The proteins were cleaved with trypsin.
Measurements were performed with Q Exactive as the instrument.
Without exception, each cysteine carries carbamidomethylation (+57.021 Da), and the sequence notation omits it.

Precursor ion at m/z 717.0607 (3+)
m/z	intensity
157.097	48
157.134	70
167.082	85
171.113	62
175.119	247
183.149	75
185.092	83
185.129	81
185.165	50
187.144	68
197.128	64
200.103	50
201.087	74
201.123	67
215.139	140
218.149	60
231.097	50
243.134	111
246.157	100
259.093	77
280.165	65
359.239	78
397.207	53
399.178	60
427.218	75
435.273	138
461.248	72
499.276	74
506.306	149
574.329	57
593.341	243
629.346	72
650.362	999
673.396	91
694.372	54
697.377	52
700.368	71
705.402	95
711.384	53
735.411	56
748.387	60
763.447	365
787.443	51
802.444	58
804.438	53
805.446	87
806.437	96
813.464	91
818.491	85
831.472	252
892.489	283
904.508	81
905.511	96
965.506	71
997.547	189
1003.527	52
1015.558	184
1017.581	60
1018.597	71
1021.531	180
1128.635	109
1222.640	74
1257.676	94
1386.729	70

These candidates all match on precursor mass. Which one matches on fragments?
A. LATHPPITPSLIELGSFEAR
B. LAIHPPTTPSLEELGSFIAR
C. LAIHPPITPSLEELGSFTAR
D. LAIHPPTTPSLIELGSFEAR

The peptide is LAIHPPTTPSLEELGSFIAR (B).

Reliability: confident
Peak assignments: 175.119 [y1+], 246.157 [y2+], 359.239 [y3+], 506.306 [y4+], 593.341 [y5+], 650.362 [y6+], 763.447 [y7+], 892.489 [y8+], 1021.531 [y9+], 185.129 [b2+], 435.273 [b4+], 831.472 [b8+], 1015.558 [b10+], 1128.635 [b11+], 1257.676 [b12+], 629.346 [b12++], 1386.729 [b13+], 1003.527 [y9-H2O+], 813.464 [b8-H2O+], 997.547 [b10-H2O+], 499.276 [b10-H2O++], 157.134 [a2+], 711.384 [p-NH3+++], 157.097 [internal-PS-CO], 167.082 [internal-PS-H2O], 171.113 [internal-LG], 185.092 [internal-PS], 201.123 [internal-SL], 215.139 [internal-LE-CO], 231.097 [internal-EE-CO], 243.134 [internal-LE], 259.093 [internal-EE], 397.207 [internal-PPTT], 427.218 [internal-PSLE]